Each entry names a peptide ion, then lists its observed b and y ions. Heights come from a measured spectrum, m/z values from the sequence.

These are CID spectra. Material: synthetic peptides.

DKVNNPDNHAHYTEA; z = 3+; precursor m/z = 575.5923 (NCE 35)
741.3239,100 [y13++]
753.8397,91 [b13++]
818.3610,72 [b14++]
471.7068,49 [y8++]
621.7842,40 [b11++]
783.3632,36 [b7]
703.3158,34 [b12++]
691.3046,28 [y6]
244.1292,11 [b2]
343.1976,11 [b3]
517.7361,11 [b9++]
320.1452,9 [y3]
483.2086,9 [y4]
219.0975,6 [y2]
553.2547,6 [b10++]
634.7682,6 [y11++]
414.6854,4 [y7++]
620.2675,4 [y5]
828.3635,4 [y7]
942.4064,4 [y8]
1154.4861,4 [y10]
457.2405,2 [b4]
668.3362,2 [b6]
897.4061,2 [b8]

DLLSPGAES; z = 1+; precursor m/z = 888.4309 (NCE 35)
460.2038,100 [y5]
783.3883,44 [b8]
547.2358,37 [y6]
654.3457,16 [b7]
660.3199,5 [y7]
583.3086,2 [b6]
773.4039,2 [y8]

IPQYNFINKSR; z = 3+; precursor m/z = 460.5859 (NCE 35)
633.8331,100 [y10++]
585.3067,37 [y9++]
521.2775,22 [y8++]
504.2889,15 [y4]
390.2459,7 [y3]
763.3774,7 [b6]
211.1441,4 [b2]
616.3090,4 [b5]

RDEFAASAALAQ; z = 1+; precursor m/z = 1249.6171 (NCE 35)
1103.5480,100 [b11]
1032.5109,32 [b10]
919.4268,16 [b9]
848.3897,9 [b8]
777.3526,8 [b7]
401.1779,7 [b3]
619.2834,7 [b5]
690.3206,7 [b6]
548.2463,4 [b4]
631.3409,1 [y7]
702.3781,1 [y8]
849.4465,1 [y9]

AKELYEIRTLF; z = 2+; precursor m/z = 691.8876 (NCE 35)
609.3481,100 [b10++]
941.5091,50 [y7]
1183.6357,39 [y9]
1054.5931,31 [y8]
778.4457,29 [y6]
649.4032,28 [y5]
536.3191,25 [y4]
442.2660,11 [b4]
552.8060,11 [b9++]
605.3293,11 [b5]
847.4560,11 [b7]
527.8002,10 [y8++]
734.3719,10 [b6]
1003.5571,10 [b8]
656.3690,9 [y10++]
329.1819,7 [b3]
1104.6047,6 [b9]
502.2822,4 [b8++]
200.1394,3 [b2]
592.3215,3 [y9++]
1217.6888,3 [b10]
380.2180,2 [y3]
424.2316,2 [b7++]
279.1703,1 [y2]